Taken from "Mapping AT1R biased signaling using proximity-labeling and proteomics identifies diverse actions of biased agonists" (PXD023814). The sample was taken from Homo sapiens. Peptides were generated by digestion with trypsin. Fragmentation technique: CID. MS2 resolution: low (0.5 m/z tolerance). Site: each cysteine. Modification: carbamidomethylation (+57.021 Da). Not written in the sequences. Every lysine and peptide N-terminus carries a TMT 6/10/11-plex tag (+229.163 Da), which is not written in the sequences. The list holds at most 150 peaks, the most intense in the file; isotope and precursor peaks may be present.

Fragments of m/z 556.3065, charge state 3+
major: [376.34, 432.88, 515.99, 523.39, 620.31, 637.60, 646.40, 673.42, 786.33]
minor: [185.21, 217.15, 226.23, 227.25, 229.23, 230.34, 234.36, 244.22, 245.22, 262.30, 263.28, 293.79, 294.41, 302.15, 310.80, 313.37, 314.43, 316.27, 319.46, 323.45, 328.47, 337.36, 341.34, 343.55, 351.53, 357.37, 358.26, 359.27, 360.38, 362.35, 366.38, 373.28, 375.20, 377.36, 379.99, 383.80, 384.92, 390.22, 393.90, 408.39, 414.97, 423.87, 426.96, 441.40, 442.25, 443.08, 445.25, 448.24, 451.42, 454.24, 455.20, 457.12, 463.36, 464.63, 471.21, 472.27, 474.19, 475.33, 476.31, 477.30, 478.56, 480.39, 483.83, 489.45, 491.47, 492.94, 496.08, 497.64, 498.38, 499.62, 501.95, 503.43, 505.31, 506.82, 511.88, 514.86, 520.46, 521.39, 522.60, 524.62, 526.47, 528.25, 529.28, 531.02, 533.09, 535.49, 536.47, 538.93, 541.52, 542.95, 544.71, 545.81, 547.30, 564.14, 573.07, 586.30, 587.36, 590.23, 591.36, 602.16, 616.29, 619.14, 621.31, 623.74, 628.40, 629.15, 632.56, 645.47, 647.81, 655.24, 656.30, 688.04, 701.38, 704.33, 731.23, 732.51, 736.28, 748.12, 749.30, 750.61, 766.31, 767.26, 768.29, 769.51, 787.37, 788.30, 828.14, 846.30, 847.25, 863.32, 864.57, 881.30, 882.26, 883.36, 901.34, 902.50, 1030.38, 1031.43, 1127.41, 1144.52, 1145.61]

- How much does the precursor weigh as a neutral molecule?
  It is 1665.898 Da, since (m/z − 1.00728) × 3 gives that value.

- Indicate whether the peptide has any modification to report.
  No, none to report.

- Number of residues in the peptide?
  Residue count: 10.

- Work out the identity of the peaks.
  319.46,y3++
358.26,y1-H2O+
359.27,y1-NH3+
360.38,y1-NH3+ M+1
376.34,y1+
377.36,y1+ M+1
384.92,b5-H2O++
393.90,b5++
441.40,y5++
451.42,b6++
515.99,b7++
523.39,y2+
541.52,y7++
573.07,b8++
586.30,b3+
587.36,b3+ M+1
620.31,y3-NH3+
621.31,y3-NH3+ M+1
637.60,y3+ or b9-H2O++
646.40,b9++
655.24,b4-H2O+
673.42,b4+
749.30,y4-NH3+
766.31,y4+
767.26,y4+ M+1
786.33,b5+
787.37,b5+ M+1
901.34,b6+
902.50,b6+ M+1
1030.38,b7+
1031.43,b7+ M+1
1144.52,b8+
1145.61,b8+ M+1

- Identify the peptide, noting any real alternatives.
  LNESLDENFK
Conf.: confident

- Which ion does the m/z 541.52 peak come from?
  m/z 541.52 = y7++; the last 7 residues (SLDENFK), charge 2+.